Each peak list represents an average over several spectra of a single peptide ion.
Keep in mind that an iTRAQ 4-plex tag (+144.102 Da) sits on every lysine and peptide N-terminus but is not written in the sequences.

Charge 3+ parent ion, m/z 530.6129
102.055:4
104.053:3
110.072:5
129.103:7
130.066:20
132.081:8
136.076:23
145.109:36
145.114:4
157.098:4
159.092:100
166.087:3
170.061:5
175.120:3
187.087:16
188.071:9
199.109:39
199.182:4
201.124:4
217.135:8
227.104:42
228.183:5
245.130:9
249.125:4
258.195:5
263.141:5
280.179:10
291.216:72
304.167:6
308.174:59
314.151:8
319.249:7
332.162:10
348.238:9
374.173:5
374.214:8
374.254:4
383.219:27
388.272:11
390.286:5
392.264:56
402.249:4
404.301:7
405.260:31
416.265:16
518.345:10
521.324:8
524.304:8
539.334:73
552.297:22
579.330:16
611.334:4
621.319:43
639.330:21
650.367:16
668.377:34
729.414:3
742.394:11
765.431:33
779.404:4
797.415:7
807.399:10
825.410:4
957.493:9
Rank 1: YPFSWPEFTK, probability 99%
Mods: only the fixed ones
Molecular formula: C74[13C]6H108N14[15N]2O18
Calculated monoisotopic mass: 1588.8170 Da
Bonds covered: 8 of 9
Stretches of unproven order: P2-F3
Peak annotations:
102.055: imm E
136.076: imm Y
145.109: intact tag
159.092: imm W
199.109: int PE-CO
217.135: int PF-CO
227.104: int PE
245.130: int PF
249.125: int FT
280.179: a1
291.216: y1
308.174: b1
314.151: int PFS-H2O
332.162: int PFS
374.173: int PEF
374.214: y5-H2O(2+)
374.254: y2-H2O
383.219: y5(2+)
392.264: y2
521.324: y3-H2O
524.304: a3
539.334: y3
552.297: b3
611.334: a4
621.319: b4-H2O
639.330: b4
650.367: y4-H2O
668.377: y4
765.431: y5
797.415: a5
807.399: b5-H2O
825.410: b5

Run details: The biological source of the sample is Plasmodium falciparum. Acquired with HCD fragmentation.